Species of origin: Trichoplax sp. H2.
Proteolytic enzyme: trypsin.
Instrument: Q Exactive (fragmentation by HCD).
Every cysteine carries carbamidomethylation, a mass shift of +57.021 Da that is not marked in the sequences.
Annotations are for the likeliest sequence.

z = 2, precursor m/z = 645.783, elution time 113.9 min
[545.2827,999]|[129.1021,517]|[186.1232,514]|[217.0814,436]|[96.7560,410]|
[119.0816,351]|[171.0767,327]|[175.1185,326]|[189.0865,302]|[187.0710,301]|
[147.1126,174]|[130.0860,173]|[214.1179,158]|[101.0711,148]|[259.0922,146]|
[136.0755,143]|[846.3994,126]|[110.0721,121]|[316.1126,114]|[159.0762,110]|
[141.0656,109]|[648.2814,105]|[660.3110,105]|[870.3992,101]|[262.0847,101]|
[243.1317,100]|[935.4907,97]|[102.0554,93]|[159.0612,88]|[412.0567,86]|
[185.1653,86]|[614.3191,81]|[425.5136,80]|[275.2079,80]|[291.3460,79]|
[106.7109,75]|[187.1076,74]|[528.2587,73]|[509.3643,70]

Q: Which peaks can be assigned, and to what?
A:
175.1185  y1
545.2827  y4
660.3110  y5
846.3994  y7
187.0710  b2
316.1126  b3
528.2587  y4-NH3
159.0762  a2
102.0554  imm E

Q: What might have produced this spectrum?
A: ADEESVDPSWR (0.99)